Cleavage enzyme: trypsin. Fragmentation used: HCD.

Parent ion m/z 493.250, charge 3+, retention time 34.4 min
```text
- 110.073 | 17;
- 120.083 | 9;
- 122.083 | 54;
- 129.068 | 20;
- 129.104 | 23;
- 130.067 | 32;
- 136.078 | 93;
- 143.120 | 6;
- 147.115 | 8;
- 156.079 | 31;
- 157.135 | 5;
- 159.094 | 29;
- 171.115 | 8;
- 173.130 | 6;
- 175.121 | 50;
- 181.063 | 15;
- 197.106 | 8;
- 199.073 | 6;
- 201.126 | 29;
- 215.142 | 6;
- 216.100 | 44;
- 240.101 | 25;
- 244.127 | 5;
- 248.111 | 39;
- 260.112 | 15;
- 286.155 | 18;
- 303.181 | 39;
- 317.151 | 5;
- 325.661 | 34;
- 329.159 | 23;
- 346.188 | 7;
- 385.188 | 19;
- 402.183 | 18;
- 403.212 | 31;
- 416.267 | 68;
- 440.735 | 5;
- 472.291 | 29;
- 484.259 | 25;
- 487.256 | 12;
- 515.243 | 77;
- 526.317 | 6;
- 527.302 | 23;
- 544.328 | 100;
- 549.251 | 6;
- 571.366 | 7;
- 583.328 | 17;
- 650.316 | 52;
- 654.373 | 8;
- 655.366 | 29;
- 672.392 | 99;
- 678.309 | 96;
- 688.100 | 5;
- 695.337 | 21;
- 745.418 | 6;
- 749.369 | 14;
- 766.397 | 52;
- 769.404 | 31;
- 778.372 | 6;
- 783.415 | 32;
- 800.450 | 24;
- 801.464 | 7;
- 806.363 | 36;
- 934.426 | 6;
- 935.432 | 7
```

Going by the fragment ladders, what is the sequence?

Precursor m/z 493.250, charge 3+, neutral mass 1476.728 Da.

y series, read from the C-terminus, starting from water plus a proton (19.018):
y1 175.121: +156.103 = R
y2 303.181: +128.060 = Q
y3 416.267: +113.086 = L/I
y4 544.328: +128.061 = Q
y5 672.392: +128.064 = Q
y6 800.450: +128.058 = Q
From the final y ion to the full peptide (MH+): 677.29 = an unassigned stretch

b series, read from the N-terminus, beginning at a proton (1.007):
b ion 329.159: +328.152 = an unassigned stretch
b ion 515.243: +186.084 = W
b ion 678.309: +163.066 = Y
b ion 806.363: +128.054 = Q
b ion 934.426: +128.063 = Q

Putting the steps together: <328.152>WYQQQLQR. This is not a full sequence. L = Leu or Ile.

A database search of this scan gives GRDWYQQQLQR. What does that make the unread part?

GRD weighs 328.150, for the gap of 328.152.
Its calculated mass is 1476.722 Da, and the precursor gives 1476.728.

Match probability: 0.99
Assignments: 136.08: imm Y, 156.08: b3-H2O^2, 159.09: imm W, 175.12: y1, 197.11: b2-NH3, 286.16: y2-NH3, 303.18: y2, 329.16: b3, 385.19: int QQQ, 416.27: y3, 487.26: prec-H2O^3, 515.24: b4, 526.32: y4-H2O, 527.30: y4-NH3, 544.33: y4, 650.32: a5, 655.37: y5-NH3, 672.39: y5, 678.31: b5, 778.37: a6, 783.42: y6-NH3, 800.45: y6, 806.36: b6, 934.43: b7, 935.43: b7 M+1